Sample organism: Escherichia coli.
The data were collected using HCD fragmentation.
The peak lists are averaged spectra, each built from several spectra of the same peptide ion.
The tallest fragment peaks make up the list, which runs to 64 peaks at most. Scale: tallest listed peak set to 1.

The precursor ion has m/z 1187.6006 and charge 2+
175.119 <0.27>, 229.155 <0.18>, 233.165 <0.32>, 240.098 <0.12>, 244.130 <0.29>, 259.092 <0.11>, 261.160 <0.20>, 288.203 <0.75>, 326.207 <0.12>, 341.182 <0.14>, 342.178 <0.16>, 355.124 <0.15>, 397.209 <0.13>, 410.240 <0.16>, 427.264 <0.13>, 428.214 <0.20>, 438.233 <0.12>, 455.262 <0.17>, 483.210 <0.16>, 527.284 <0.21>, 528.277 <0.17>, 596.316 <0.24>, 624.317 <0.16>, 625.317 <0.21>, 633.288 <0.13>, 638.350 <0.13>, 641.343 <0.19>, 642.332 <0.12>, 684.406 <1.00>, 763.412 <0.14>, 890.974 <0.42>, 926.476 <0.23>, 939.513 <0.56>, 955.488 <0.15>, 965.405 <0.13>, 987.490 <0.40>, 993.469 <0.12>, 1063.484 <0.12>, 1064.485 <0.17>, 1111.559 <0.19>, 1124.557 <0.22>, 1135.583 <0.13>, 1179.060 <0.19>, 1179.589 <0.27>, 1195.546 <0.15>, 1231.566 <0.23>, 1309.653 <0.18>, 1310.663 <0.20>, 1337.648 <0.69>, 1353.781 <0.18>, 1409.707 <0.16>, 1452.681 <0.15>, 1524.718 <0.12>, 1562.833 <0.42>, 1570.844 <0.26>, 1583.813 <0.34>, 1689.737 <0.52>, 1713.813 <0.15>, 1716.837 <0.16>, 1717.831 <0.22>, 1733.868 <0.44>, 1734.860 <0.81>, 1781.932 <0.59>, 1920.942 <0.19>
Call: LGANVWPLNTVQFSNHTQYGK, toss-up, 60%
Marked peaks:
y15 13C: 1734.860
y15: 1733.868
y5: 596.316
y15-NH3 13C: 1717.831
b6: 641.343
y9-NH3: 1064.485
b5: 455.262
y12: 1409.707
y15-NH3: 1716.837
b6-NH3: 624.317
a5: 427.264
y9-H2O: 1063.484
b5-NH3: 438.233